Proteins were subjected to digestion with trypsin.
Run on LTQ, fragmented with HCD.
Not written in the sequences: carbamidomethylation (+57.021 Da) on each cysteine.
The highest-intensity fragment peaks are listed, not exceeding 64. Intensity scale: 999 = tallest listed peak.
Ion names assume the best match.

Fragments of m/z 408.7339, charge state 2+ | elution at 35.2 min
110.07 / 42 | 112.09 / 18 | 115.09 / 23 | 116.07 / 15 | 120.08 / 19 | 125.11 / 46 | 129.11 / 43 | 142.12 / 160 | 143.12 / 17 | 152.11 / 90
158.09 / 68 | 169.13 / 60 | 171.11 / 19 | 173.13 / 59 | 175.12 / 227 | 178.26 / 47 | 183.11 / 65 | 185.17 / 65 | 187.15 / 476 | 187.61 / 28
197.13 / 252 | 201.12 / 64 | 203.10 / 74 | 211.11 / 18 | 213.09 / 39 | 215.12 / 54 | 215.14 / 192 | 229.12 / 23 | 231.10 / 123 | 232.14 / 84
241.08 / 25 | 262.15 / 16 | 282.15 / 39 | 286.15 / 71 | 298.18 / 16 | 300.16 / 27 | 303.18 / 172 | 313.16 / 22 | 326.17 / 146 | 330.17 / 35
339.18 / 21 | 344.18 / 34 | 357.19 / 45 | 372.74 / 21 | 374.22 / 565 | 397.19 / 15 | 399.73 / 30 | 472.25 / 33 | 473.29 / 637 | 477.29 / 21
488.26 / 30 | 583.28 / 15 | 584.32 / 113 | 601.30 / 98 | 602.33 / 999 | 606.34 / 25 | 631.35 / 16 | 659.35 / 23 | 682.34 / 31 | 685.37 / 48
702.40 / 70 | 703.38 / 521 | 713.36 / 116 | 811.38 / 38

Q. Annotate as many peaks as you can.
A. 112.09 [Imm-R-NH3], 143.12 [internal VA-CO], 158.09 [y1-NH3], 171.11 [internal VA], 175.12 [y1], 187.15 [a2], 187.61 [y4++], 197.13 [b2-H2O], 201.12 [internal EV-CO], 203.10 [internal TE-CO], 211.11 [internal EV-H2O], 213.09 [internal TE-H2O], 215.12 [y2-NH3], 215.14 [b2], 229.12 [internal EV], 231.10 [internal TE], 232.14 [y2], 282.15 [internal EVA-H2O], 286.15 [y3-NH3], 300.16 [internal EVA], 303.18 [y3], 326.17 [b3-H2O], 330.17 [internal TEV], 344.18 [b3], 357.19 [y4-NH3], 374.22 [y4], 399.73 [p-H2O++], 473.29 [y5], 584.32 [y6-H2O], 602.33 [y6], 685.37 [y7-H2O], 703.38 [y7]

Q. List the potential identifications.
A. LTEVAAGR (prob. 0.99)

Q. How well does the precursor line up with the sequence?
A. The m/z should be 408.7323 in theory, so the error is +3.8 ppm.

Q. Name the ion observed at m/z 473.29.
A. What appears at m/z 473.29 is y5, namely the last 5 residues (VAAGR), charge 1+.

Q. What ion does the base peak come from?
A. m/z: 602.33 | Ion: y6 | Description: the last 6 residues (EVAAGR), charge 1+